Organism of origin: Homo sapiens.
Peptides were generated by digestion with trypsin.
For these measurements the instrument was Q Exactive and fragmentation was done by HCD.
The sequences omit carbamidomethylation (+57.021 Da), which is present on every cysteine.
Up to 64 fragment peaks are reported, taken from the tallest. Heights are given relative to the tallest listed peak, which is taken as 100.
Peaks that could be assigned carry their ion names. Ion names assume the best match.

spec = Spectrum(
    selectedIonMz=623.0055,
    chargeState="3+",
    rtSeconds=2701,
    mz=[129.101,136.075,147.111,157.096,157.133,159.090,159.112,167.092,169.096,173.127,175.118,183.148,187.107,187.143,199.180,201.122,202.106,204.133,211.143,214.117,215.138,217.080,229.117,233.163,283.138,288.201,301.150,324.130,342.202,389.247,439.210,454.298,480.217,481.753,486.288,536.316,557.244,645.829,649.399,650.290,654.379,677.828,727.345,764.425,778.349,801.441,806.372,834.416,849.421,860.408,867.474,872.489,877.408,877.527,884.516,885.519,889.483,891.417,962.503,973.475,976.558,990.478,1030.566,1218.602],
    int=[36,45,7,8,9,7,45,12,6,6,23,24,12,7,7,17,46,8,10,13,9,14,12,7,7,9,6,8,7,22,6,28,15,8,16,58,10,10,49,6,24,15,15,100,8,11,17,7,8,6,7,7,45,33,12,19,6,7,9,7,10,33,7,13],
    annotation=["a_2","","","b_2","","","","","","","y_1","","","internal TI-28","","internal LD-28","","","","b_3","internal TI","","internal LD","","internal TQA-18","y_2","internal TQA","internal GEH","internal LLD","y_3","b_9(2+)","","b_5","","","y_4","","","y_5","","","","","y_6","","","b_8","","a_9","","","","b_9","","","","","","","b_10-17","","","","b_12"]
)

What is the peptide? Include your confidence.
GVGEHPTQALLDIFTIR (very strong)